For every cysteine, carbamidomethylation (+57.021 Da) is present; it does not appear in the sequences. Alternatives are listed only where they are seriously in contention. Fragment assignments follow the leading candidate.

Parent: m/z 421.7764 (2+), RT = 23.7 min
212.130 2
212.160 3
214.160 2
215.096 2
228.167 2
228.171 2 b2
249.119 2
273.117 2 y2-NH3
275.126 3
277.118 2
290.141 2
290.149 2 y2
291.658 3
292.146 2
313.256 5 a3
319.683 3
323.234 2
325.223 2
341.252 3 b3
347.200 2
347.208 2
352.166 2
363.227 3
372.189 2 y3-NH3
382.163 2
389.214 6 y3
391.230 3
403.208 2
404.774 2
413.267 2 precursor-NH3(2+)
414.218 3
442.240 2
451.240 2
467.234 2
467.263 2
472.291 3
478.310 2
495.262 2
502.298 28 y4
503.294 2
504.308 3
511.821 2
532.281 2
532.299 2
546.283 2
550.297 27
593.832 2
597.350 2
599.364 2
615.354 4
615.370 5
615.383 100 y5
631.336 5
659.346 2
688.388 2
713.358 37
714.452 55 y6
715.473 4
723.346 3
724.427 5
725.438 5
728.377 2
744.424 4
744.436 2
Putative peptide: KVILVDR (confidence 0.95)
Modified residues: none
Theoretical neutral mass: 841.5385 Da
Matched intensity: 52%
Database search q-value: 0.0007
Protein: Roadblock/LAMTOR2 domain-containing protein (NEF87_004545, A0ABY6HXW6)
Location: 24-30
Precursor neutral mass: 841.538 Da
Order taken from the database: D6-R7

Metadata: Source species: Candidatus Lokiarchaeum ossiferum. The sample: material: formaldehyde-crosslinked cell lysate; treatment: anti-Lokiactin antibody pull-down; extract: immunoprecipitation, on-bead digest. Proteins were subjected to digestion with trypsin. The mass spectrometer was timsTOF HT.